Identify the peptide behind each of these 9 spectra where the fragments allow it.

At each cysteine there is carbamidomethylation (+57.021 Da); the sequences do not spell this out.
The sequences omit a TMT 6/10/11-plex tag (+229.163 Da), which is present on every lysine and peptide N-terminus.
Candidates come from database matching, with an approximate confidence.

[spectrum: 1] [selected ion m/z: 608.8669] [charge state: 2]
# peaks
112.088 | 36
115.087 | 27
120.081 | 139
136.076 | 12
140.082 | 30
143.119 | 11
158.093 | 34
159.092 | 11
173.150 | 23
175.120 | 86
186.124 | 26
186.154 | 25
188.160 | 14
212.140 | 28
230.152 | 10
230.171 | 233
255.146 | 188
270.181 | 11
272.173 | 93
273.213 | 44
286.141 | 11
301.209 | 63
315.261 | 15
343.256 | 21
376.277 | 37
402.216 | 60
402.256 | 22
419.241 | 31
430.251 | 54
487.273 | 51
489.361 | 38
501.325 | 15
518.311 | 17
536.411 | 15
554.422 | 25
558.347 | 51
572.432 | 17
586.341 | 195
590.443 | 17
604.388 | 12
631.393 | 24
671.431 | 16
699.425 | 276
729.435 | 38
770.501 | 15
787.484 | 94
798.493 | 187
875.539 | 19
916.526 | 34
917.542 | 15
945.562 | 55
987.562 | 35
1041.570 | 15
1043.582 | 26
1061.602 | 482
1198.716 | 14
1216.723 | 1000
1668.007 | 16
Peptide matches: {"AQ(+0.98)GVLVFPR": "99%"}
PTMs: deamidation on Q2; Order not shown by the fragments: none
Annotation: 175.120 -> y1, 272.173 -> y2, 419.241 -> y3, 518.311 -> y4, 631.393 -> y5, 787.484 -> y7, 916.526 -> y8, 301.209 -> b1, 430.251 -> b2, 487.273 -> b3, 586.341 -> b4, 699.425 -> b5, 798.493 -> b6, 945.562 -> b7, 158.093 -> y1-NH3, 255.146 -> y2-NH3, 402.216 -> y3-NH3, 273.213 -> a1, 402.256 -> a2, 558.347 -> a4, 671.431 -> a5, 770.501 -> a6, 1216.723 -> precursor, 270.181 -> internal GVL, 286.141 -> internal Q(+0.98)GV, 112.088 -> immonium R-NH3, 120.081 -> immonium F, 230.171 -> intact tag

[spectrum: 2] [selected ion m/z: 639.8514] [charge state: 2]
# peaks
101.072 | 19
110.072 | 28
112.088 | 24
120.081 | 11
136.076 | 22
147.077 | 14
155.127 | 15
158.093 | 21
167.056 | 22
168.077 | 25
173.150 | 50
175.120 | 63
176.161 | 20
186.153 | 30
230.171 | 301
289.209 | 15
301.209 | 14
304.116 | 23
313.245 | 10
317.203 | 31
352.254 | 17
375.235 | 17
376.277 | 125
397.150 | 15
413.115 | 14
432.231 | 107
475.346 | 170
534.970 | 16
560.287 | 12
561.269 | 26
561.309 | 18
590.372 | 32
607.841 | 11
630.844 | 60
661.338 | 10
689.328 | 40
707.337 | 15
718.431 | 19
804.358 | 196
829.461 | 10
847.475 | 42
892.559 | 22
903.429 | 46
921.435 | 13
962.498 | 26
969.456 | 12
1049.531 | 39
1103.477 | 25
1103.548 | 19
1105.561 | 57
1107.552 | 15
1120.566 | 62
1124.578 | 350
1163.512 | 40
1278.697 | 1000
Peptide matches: {"SDQ(+0.98)QDVK": "95%", "SDQQ(+0.98)DVK": "5%"}
PTMs: deamidation on Q3; Order not shown by the fragments: none
Annotation (top candidate): 376.277 -> y1, 475.346 -> y2, 590.372 -> y3, 718.431 -> y4, 847.475 -> y5, 962.498 -> y6, 317.203 -> b1, 432.231 -> b2, 561.269 -> b3, 689.328 -> b4, 804.358 -> b5, 903.429 -> b6, 829.461 -> y5-H2O, 289.209 -> a1, 661.338 -> a4, 630.844 -> precursor-H2O^2, 1278.697 -> precursor, 101.072 -> immonium Q, 230.171 -> intact tag

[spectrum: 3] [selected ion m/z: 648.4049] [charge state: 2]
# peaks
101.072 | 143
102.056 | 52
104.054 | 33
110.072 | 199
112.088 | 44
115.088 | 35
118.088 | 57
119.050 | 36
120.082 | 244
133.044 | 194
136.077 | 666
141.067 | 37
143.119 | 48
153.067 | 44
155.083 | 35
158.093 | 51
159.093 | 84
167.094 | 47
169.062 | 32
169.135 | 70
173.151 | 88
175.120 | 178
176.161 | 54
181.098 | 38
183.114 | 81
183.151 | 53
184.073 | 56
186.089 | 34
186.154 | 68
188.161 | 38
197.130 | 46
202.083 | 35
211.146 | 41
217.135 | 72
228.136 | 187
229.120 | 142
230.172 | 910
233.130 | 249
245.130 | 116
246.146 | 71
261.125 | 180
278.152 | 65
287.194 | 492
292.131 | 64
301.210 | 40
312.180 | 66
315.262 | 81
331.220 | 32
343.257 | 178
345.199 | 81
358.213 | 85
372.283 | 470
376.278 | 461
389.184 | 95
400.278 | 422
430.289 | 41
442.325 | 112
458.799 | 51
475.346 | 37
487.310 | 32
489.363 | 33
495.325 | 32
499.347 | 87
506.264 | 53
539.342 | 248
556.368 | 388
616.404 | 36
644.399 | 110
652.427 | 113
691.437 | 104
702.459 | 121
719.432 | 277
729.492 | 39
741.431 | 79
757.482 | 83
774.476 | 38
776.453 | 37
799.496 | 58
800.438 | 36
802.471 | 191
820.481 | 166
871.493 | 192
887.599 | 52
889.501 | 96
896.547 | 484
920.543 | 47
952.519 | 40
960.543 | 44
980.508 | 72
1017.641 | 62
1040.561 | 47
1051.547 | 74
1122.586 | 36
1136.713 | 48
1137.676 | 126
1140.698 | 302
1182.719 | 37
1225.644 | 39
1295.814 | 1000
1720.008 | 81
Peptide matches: {"GIPFIYK": "90%"}
PTMs: only the fixed ones; Order not shown by the fragments: none
Annotation: 376.278 -> y1, 539.342 -> y2, 652.427 -> y3, 799.496 -> y4, 896.547 -> y5, 287.194 -> b1, 400.278 -> b2, 644.399 -> b4, 757.482 -> b5, 920.543 -> b6, 372.283 -> a2, 616.404 -> a4, 729.492 -> a5, 1295.814 -> precursor, 358.213 -> internal IPF, 120.082 -> immonium F, 136.077 -> immonium Y, 230.172 -> intact tag

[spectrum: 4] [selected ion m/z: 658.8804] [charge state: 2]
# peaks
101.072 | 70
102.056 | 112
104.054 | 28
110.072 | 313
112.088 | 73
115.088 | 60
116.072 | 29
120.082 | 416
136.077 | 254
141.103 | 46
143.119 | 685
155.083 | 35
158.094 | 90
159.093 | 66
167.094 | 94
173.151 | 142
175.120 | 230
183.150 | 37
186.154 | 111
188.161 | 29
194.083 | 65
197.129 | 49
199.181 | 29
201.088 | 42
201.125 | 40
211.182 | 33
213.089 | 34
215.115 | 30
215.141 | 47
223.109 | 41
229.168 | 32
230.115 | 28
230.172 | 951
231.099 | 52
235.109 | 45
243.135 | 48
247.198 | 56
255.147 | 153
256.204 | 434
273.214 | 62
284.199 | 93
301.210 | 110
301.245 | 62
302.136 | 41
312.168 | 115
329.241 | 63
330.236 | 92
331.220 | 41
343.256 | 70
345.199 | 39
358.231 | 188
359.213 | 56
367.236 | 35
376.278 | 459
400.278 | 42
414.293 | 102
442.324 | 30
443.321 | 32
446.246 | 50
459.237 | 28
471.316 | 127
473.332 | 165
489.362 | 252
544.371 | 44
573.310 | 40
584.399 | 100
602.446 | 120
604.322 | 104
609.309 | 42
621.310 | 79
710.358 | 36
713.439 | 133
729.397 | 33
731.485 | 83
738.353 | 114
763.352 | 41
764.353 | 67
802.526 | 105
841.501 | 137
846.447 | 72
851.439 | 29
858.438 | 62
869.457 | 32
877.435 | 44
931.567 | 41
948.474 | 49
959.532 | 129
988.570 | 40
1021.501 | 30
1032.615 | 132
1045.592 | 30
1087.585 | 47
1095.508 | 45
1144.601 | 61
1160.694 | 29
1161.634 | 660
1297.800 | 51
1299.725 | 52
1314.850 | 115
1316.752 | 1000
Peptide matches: {"QLLEQFGPR": "99%"}
PTMs: only the fixed ones; Order not shown by the fragments: none
Annotation: 175.120 -> y1, 604.322 -> y5, 846.447 -> y7, 959.532 -> y8, 358.231 -> b1, 471.316 -> b2, 584.399 -> b3, 713.439 -> b4, 841.501 -> b5, 988.570 -> b6, 1045.592 -> b7, 158.094 -> y1-NH3, 255.147 -> y2-NH3, 312.168 -> y3-NH3, 459.237 -> y4-NH3, 330.236 -> a1, 443.321 -> a2, 1316.752 -> precursor, 101.072 -> immonium Q, 102.056 -> immonium E, 112.088 -> immonium R-NH3, 120.082 -> immonium F, 230.172 -> intact tag

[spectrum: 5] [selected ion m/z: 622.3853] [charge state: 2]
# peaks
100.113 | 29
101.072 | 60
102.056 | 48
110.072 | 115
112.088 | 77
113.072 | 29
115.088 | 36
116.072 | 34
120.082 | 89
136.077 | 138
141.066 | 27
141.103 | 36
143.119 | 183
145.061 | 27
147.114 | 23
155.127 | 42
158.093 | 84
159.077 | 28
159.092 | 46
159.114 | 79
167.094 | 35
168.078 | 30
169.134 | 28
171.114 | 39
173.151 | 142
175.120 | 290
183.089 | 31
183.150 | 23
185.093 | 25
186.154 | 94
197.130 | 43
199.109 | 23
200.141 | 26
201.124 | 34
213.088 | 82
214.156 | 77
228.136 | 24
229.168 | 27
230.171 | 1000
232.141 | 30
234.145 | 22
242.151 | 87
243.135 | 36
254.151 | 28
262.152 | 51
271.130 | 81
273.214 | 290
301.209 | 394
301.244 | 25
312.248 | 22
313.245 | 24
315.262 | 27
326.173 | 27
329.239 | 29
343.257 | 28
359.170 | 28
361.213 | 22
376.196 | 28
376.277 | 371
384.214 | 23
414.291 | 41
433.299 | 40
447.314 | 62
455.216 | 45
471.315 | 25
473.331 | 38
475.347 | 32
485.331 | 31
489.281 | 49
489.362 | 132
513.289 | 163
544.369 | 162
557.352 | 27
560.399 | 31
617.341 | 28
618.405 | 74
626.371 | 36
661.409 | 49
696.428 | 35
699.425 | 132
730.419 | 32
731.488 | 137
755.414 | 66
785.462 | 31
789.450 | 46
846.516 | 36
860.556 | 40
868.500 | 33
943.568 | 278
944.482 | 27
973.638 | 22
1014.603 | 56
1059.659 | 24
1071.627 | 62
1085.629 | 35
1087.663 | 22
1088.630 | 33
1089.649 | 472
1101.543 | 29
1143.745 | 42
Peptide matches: {"APDIELK": "99%"}
PTMs: only the fixed ones; Order not shown by the fragments: none
Annotation: 376.277 -> y1, 489.362 -> y2, 618.405 -> y3, 731.488 -> y4, 846.516 -> y5, 943.568 -> y6, 301.209 -> b1, 513.289 -> b3, 626.371 -> b4, 755.414 -> b5, 868.500 -> b6, 273.214 -> a1, 326.173 -> internal PDI, 455.216 -> internal PDIE, 102.056 -> immonium E, 230.171 -> intact tag

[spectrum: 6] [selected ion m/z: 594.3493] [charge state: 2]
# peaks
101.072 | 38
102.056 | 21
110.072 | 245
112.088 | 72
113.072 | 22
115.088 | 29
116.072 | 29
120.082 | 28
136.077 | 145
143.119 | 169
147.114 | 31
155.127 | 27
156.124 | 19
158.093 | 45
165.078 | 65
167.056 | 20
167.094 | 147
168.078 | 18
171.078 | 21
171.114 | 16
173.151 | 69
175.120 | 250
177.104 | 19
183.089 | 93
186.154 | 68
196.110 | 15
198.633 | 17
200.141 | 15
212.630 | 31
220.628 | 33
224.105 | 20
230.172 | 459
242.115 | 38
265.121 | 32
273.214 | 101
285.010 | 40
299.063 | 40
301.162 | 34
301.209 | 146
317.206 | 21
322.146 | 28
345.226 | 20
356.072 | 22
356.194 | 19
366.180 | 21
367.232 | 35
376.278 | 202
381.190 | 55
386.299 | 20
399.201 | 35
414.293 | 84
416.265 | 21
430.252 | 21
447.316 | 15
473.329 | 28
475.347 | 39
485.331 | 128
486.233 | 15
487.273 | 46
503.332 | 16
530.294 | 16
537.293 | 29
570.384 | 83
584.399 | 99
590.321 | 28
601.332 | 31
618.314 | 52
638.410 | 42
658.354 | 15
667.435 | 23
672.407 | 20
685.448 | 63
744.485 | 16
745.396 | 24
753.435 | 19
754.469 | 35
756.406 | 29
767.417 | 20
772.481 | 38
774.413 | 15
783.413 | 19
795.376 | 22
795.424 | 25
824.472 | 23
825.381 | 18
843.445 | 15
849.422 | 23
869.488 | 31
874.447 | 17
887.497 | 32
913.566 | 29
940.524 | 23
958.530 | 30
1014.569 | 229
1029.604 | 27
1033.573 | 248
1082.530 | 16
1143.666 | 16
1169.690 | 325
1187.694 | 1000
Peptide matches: {"ALAVTSP(+15.99)QR": "70%"}
Annotation: 175.120 -> y1, 774.413 -> y7, 887.497 -> y8, 301.209 -> b1, 414.293 -> b2, 485.331 -> b3, 584.399 -> b4, 685.448 -> b5, 772.481 -> b6, 158.093 -> y1-NH3, 399.201 -> y3-NH3, 486.233 -> y4-NH3, 756.406 -> y7-H2O, 869.488 -> y8-H2O, 667.435 -> b5-H2O, 754.469 -> b6-H2O, 273.214 -> a1, 386.299 -> a2, 744.485 -> a6, 1187.694 -> precursor, 101.072 -> immonium Q, 112.088 -> immonium R-NH3, 230.172 -> intact tag

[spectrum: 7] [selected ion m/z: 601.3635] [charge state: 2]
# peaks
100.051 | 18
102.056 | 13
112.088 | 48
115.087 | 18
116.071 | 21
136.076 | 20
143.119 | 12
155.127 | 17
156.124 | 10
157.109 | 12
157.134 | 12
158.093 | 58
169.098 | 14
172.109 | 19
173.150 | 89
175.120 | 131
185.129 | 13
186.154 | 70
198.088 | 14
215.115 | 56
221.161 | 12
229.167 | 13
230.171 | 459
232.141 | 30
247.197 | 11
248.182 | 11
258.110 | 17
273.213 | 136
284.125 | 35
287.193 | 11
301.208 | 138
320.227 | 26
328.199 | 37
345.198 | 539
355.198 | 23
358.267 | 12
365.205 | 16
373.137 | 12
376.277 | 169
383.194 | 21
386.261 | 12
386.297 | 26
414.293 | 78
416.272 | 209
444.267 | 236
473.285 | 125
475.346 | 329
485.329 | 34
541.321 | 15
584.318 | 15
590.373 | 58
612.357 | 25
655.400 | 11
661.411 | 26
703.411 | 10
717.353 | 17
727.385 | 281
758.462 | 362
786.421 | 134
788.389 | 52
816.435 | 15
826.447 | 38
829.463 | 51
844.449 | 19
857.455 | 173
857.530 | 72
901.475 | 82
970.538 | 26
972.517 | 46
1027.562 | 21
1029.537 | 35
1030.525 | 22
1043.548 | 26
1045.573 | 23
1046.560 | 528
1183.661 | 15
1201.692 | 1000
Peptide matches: {"DVPADVK": "99%"}
PTMs: only the fixed ones; Order not shown by the fragments: none
Annotation: 376.277 -> y1, 475.346 -> y2, 590.373 -> y3, 661.411 -> y4, 758.462 -> y5, 857.530 -> y6, 345.198 -> b1, 444.267 -> b2, 541.321 -> b3, 612.357 -> b4, 727.385 -> b5, 826.447 -> b6, 358.267 -> y1-H2O, 416.272 -> a2, 284.125 -> internal PAD, 383.194 -> internal VPAD, 230.171 -> intact tag

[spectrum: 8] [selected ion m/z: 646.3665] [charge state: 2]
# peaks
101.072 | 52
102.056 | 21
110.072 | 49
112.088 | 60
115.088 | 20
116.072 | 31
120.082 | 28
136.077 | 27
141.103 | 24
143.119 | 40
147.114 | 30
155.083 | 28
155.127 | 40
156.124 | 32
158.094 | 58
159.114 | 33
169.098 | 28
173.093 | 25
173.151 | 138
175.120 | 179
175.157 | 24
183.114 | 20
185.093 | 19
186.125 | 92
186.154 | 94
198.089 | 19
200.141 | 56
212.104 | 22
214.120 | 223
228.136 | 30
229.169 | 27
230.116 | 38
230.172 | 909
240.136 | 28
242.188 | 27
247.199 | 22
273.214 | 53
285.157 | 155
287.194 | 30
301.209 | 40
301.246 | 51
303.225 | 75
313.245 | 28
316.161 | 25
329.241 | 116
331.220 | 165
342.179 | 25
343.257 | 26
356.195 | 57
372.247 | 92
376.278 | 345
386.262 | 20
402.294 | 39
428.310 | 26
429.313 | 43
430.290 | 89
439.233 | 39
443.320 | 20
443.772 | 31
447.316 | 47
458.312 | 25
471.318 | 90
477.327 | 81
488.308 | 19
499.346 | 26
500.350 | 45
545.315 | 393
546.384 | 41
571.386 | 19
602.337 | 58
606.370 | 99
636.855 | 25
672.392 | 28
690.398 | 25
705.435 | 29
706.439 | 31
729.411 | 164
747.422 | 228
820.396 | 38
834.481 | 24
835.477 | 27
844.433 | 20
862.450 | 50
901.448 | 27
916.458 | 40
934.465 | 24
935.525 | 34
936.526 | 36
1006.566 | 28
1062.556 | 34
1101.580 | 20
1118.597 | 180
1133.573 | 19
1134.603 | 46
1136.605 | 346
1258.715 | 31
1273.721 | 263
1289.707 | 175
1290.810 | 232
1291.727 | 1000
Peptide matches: {"TVDGP(+15.99)SNK": "55%"}
Annotation: 376.278 -> y1, 690.398 -> y4, 747.422 -> y5, 862.450 -> y6, 331.220 -> b1, 430.290 -> b2, 545.315 -> b3, 602.337 -> b4, 916.458 -> b7, 672.392 -> y4-H2O, 729.411 -> y5-H2O, 844.433 -> y6-H2O, 303.225 -> a1, 402.294 -> a2, 1291.727 -> precursor, 230.172 -> intact tag

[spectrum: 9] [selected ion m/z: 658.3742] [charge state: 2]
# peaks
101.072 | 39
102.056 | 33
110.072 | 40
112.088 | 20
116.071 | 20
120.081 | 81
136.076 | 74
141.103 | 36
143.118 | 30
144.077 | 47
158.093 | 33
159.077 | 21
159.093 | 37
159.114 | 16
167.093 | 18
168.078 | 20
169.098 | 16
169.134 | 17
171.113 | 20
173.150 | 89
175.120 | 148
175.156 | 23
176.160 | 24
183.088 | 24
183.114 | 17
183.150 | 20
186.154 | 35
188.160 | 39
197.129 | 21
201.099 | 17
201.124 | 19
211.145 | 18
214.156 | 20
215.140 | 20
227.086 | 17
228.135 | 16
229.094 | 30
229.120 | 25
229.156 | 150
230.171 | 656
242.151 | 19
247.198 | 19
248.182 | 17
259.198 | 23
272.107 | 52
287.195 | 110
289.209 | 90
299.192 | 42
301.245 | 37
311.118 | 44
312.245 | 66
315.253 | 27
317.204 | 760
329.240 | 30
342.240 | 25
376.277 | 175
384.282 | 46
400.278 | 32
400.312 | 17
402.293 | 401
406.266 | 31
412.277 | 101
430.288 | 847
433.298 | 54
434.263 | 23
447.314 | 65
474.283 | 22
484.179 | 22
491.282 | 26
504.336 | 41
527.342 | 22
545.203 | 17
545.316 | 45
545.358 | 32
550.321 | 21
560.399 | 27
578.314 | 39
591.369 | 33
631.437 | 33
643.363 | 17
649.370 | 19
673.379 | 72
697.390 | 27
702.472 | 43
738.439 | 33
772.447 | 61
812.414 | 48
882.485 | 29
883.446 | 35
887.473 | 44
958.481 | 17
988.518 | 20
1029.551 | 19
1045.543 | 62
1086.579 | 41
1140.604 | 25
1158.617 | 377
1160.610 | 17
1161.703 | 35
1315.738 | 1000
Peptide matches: {"GFGSFSAGK": "90%"}
PTMs: only the fixed ones; Order not shown by the fragments: none
Annotation: 376.277 -> y1, 433.298 -> y2, 504.336 -> y3, 591.369 -> y4, 738.439 -> y5, 882.485 -> y7, 1029.551 -> y8, 287.195 -> b1, 434.263 -> b2, 491.282 -> b3, 578.314 -> b4, 812.414 -> b6, 883.446 -> b7, 259.198 -> a1, 406.266 -> a2, 550.321 -> a4, 649.370 -> precursor-H2O^2, 1315.738 -> precursor, 120.081 -> immonium F, 230.171 -> intact tag

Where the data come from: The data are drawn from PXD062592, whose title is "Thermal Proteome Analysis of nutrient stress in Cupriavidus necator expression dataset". The sample originates from Cupriavidus necator H16. Cleavage enzyme: trypsin. Instrument = Q Exactive. Fragments with a clear isotope pattern were recalculated as singly charged ions.